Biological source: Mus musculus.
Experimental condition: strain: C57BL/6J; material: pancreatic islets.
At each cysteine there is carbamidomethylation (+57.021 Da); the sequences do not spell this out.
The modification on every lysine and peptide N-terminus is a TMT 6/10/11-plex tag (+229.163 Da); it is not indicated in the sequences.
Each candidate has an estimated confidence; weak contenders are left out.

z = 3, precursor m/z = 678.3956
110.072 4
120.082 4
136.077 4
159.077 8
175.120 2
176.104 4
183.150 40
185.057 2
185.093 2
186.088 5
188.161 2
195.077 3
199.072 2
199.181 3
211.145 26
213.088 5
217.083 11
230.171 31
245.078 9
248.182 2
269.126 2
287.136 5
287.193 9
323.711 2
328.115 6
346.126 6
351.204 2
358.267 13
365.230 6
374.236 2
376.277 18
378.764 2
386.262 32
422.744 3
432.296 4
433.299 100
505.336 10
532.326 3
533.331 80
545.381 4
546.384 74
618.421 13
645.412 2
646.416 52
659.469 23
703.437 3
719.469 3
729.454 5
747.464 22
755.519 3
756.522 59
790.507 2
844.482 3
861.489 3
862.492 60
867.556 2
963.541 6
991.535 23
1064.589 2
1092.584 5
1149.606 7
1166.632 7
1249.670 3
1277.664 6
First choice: GVFITN[Deamidated]ETGQPLIGK, 99%
Modifications: deamidation on N6
Elemental formula: C87[13C]8H155N19[15N]2O27
Mass error: +1.9 ppm
Source protein: Lysosomal alpha-glucosidase (Gaa, P70699)
Location: 465-479
Organism: Mus musculus
Order not fixed by the main ion series: none
Matched peaks:
m/z 120.08: F immonium
m/z 159.08: TG internal
m/z 183.15: PL-CO internal
m/z 186.09: GQ internal
m/z 199.07: TN[Deamidated]-H2O internal
m/z 211.15: PL internal
m/z 217.08: TN[Deamidated] internal
m/z 230.17: whole tag
m/z 245.08: N[Deamidated]E internal
m/z 269.13: TGQ-H2O internal
m/z 287.14: TGQ internal
m/z 287.19: b1+
m/z 328.12: TN[Deamidated]E-H2O internal
m/z 346.13: TN[Deamidated]E internal
m/z 358.27: a2+
m/z 376.28: y1+
m/z 378.76: y5++
m/z 386.26: b2+
m/z 433.30: y2+
m/z 505.34: a3+
m/z 533.33: b3+
m/z 546.38: y3+
m/z 618.42: a4+
m/z 646.42: b4+
m/z 659.47: y4+
m/z 719.47: a5+
m/z 729.45: b5-H2O+
m/z 747.46: b5+
m/z 756.52: y5+
m/z 844.48: b6-H2O+
m/z 862.49: b6+
m/z 867.56: y6-NH3+
m/z 963.54: a7+
m/z 991.54: b7+
m/z 1064.59: a8+
m/z 1092.58: b8+
m/z 1149.61: b9+
m/z 1249.67: a10+
m/z 1277.66: b10+